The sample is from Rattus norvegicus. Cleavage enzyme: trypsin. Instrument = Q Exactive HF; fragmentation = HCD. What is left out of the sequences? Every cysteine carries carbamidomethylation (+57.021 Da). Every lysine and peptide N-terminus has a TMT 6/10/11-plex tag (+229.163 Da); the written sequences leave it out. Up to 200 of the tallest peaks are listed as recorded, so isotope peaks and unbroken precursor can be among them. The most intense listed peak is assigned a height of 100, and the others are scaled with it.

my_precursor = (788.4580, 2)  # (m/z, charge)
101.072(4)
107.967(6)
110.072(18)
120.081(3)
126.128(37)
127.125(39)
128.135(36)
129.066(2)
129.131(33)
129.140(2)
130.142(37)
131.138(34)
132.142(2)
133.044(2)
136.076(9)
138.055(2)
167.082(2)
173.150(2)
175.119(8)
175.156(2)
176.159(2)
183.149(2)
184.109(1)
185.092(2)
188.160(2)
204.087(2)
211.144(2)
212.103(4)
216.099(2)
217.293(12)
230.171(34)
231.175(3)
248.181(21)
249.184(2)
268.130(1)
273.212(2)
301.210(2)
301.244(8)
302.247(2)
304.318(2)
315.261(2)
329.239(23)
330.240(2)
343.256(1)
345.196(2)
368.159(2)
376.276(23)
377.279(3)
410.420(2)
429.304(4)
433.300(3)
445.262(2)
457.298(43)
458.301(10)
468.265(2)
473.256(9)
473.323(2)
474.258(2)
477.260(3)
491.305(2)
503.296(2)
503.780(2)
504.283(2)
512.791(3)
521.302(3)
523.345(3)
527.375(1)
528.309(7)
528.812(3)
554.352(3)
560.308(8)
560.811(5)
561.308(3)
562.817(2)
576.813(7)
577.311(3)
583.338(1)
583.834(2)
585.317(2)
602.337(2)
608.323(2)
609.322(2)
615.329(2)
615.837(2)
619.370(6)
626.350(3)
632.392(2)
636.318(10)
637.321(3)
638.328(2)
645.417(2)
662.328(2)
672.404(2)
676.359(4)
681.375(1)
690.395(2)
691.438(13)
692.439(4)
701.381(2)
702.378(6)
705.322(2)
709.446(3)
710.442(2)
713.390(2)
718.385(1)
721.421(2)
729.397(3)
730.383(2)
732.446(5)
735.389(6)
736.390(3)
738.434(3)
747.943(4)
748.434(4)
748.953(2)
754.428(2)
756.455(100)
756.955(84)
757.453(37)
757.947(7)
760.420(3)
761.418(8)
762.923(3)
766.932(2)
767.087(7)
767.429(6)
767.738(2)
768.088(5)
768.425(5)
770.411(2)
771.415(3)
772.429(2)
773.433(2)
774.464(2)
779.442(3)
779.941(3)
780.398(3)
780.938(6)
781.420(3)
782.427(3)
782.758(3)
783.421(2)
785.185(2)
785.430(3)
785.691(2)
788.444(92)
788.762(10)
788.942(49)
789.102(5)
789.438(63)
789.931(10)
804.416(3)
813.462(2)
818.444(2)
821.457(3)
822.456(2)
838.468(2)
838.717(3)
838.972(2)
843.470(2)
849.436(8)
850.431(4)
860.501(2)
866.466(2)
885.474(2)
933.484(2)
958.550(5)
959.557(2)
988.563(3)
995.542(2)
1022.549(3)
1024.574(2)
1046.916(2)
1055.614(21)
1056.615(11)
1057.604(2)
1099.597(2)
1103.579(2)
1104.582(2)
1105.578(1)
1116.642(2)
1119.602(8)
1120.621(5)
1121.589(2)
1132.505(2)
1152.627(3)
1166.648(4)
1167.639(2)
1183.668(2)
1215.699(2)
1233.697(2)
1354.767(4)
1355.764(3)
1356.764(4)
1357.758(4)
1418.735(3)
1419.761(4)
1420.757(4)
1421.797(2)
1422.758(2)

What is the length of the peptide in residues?
10 amino acid residues.

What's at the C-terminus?
That is lysine (K).

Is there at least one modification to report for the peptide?
Yes, the peptide carries oxidation on M6.

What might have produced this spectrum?
VQPPSM(+15.99)PAFK
Certainty: 99%

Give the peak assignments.
376.276 = y1 | 523.345 = y2 | 691.438 = y4 | 838.468 = y5 | 1022.549 = y7 | 1119.602 = y8 | 560.308 = y8(2+) | 329.239 = b1 | 457.298 = b2 | 554.352 = b3 | 738.434 = b5 | 885.474 = b6 | 1055.614 = y8-CH4SO | 528.309 = y8-CH4SO(2+) | 1183.668 = y9-CH4SO | 615.329 = y9-H2O(2+) | 301.244 = a1 | 429.304 = a2 | 710.442 = a5 | 756.455 = prec-CH4SO(2+) | 779.442 = prec-H2O(2+) | 101.072 = Imm-Q | 120.081 = Imm-F | 230.171 = tag ion | 126.128 = reporter | 127.125 = reporter | 128.135 = reporter | 129.131 = reporter | 129.140 = reporter | 130.142 = reporter | 131.138 = reporter | 132.142 = reporter isotope | 231.175 = tag ion isotope | 302.247 = a1 isotope | 330.240 = b1 isotope | 377.279 = y1 isotope | 458.301 = b2 isotope | 528.812 = y8-CH4SO(2+) isotope | 560.811 = y8(2+) isotope | 561.308 = y8(2+) 2nd isotope | 692.439 = y4 isotope | 756.955 = prec-CH4SO(2+) isotope | 757.453 = prec-CH4SO(2+) 2nd isotope | 779.941 = prec-H2O(2+) isotope | 1056.615 = y8-CH4SO isotope

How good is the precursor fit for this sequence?
With a calculated m/z of 788.4521, the error comes to +7.5 ppm.

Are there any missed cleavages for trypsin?
Zero missed sites.

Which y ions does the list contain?
y1, y2, y4, y5, y7 and y8.

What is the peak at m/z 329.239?
At m/z 329.239 the ion is b1, which denotes the first residue (V), charge 1+.